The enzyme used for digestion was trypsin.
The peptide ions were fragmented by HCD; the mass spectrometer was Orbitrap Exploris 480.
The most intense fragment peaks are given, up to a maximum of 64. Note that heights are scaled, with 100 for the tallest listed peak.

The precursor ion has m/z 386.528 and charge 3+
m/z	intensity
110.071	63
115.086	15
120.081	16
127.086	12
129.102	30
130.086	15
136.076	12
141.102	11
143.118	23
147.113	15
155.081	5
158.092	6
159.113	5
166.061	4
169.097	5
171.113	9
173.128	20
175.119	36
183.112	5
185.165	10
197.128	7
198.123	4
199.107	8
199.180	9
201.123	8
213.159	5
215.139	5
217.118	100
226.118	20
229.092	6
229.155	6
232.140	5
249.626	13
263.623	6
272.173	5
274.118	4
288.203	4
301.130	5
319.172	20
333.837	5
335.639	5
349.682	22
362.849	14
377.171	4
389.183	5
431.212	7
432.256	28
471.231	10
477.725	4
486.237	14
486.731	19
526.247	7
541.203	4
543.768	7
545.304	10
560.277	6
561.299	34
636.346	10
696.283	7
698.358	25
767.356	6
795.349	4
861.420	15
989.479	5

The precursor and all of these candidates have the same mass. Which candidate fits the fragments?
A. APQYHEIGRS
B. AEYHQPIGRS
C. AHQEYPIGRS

It is A, APQYHEIGRS.

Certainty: 99%
Fragment assignments: imm(H) = 110.071; imm(Y) = 136.076; a2 = 141.102; b2 = 169.097; y3 = 319.172; y6++ = 349.682; y9+++ = 362.849; internal-PQY = 389.183; y7++ = 431.212; y4 = 432.256; y8-H2O++ = 486.237; y8-NH3++ = 486.731; y9++ = 543.768; y5 = 561.299; y6 = 698.358; y7 = 861.420; y8 = 989.479